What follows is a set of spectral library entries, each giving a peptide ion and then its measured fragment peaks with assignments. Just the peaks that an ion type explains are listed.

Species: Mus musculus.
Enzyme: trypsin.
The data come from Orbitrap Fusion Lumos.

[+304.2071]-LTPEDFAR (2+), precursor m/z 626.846
393.224 (100)(y3) 860.467 (49)(b5) 175.119 (43)(y1) 519.346 (41)(b2)
418.298 (35)(b1) 120.081 (25)(imm(F)) 305.214 (24)(intact tag) 508.251 (22)(y4)
734.345 (21)(y6) 835.394 (17)(y7) 342.129 (15)(PED internal) 390.304 (12)(a1)
745.440 (9)(b4) 717.321 (9)(y6-NH3) 229.129 (9)(y2-NH3) 158.092 (7)(y1-NH3)
1007.534 (6)(b6) 376.198 (6)(y3-NH3) 246.156 (5)(y2) 491.225 (5)(y4-NH3)
227.102 (4)(PE internal) 491.351 (4)(a2) 501.335 (4)(b2-H2O)
Certainty: 99%

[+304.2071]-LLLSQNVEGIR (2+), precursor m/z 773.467
418.297 (100)(b1) 345.224 (58)(y3) 1128.630 (54)(y10) 175.118 (52)(y1)
305.213 (41)(intact tag) 1015.553 (39)(y9) 531.381 (36)(b2) 902.467 (36)(y8)
390.303 (34)(a1) 644.465 (33)(b3) 764.957 (24)(parent-NH3++) 1201.702 (18)(b8)
973.594 (14)(b6) 731.497 (14)(b4) 764.455 (11)(parent-H2O++) 859.554 (11)(b5)
271.175 (11)(y2-NH3) 573.331 (11)(y5) 670.351 (10)(y6-NH3) 288.204 (8)(y2)
158.092 (8)(y1-NH3)
Certainty: 99%

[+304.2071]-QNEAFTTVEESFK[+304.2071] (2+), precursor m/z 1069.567
451.319 (100)(y1) 747.396 (70)(b4) 676.359 (62)(b3) 433.273 (61)(b1)
894.464 (55)(b5) 305.214 (44)(intact tag) 943.505 (38)(y5) 598.388 (37)(y2)
685.420 (34)(y3) 995.511 (27)(b6) 814.463 (26)(y4) 547.316 (24)(b2)
1324.670 (24)(b9) 1096.562 (22)(b7) 1244.673 (22)(y8) 866.469 (22)(a5)
648.364 (21)(a3) 1078.548 (21)(b7-H2O) 1143.622 (19)(y7) 405.278 (19)(a1)
1042.573 (19)(y6) 1177.617 (17)(b8-H2O) 719.402 (16)(a4) 1391.736 (15)(y9)
1453.716 (13)(b10) 1195.631 (12)(b8) 1462.783 (11)(y10) 796.452 (10)(y4-H2O)
977.502 (9)(b6-H2O) 1522.731 (8)(b11-H2O) 1436.693 (7)(b10-NH3) 1540.742 (7)(b11)
315.130 (7)(NEA internal) 120.080 (6)(imm(F)) 925.490 (6)(y5-H2O) 1705.866 (5)(y12)
1591.808 (5)(y11)
Certainty: 99%

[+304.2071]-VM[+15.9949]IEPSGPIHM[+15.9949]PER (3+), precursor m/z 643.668
551.318 (100)(b2) 1072.551 (88)(y10-CH4SO) 404.282 (59)(b1) 664.402 (30)(b3)
621.310 (30)(y5-CH4SO) 729.446 (27)(b4-CH4SO) 793.445 (27)(b4) 1136.550 (27)(y10)
888.466 (26)(y8-CH4SO) 975.500 (25)(y9-CH4SO) 487.319 (20)(b2-CH4SO) 401.214 (19)(y3)
484.251 (18)(y4-CH4SO) 685.308 (17)(y5) 831.446 (15)(y7-CH4SO) 600.404 (14)(b3-CH4SO)
175.118 (13)(y1) 952.465 (11)(y8) 895.443 (11)(y7) 376.287 (11)(a1)
636.406 (11)(a3) 110.071 (10)(imm(H)) 548.249 (10)(y4) 305.214 (9)(intact tag)
1039.499 (8)(y9) 734.393 (6)(y6-CH4SO) 224.103 (5)(PSG-H2O internal) 765.449 (5)(a4)
589.309 (5)(PSGPIH internal) 1034.549 (4)(b7) 1201.594 (4)(y11-CH4SO) 970.552 (4)(b7-CH4SO)
452.250 (4)(PSGPI internal) 157.097 (4)(PS-CO internal) 242.113 (4)(PSG internal) 384.187 (3)(y3-NH3)
185.091 (2)(PS internal) 1247.584 (2)(y11-H2O)
Certainty: 99%

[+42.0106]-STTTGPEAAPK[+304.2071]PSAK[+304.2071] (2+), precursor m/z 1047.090
706.442 (100)(y4) 1235.797 (99)(y6) 1306.834 (28)(y7) 415.182 (23)(b4-H2O)
472.204 (22)(b5-H2O) 530.362 (22)(PK[+304.2071] internal) 314.134 (19)(b3-H2O) 451.319 (18)(y1)
1603.964 (15)(y10) 298.140 (15)(PEA internal) 305.214 (14)(intact tag) 1660.985 (13)(y11)
1377.870 (12)(y8) 227.102 (12)(PE internal) 522.357 (11)(y2) 1138.743 (9)(y5)
1387.735 (9)(b11) 601.400 (8)(APK[+304.2071] internal) 502.367 (8)(PK[+304.2071]-CO internal) 355.161 (7)(GPEA internal)
284.124 (7)(GPE internal) 369.177 (7)(PEAA internal) 213.086 (6)(b2-H2O) 672.438 (6)(AAPK[+304.2071] internal)
785.483 (6)(PK[+304.2071]PSA internal) 385.172 (6)(TGPE internal) 185.092 (5)(PS internal) 609.389 (5)(y3)
898.527 (4)(PEAAPK[+304.2071] internal) 332.145 (4)(b3) 787.347 (4)(b8) 714.446 (4)(PK[+304.2071]PS internal)
716.312 (4)(b7) 490.215 (4)(b5) 433.193 (4)(b4) 698.299 (3)(b7-H2O)
Certainty: 99%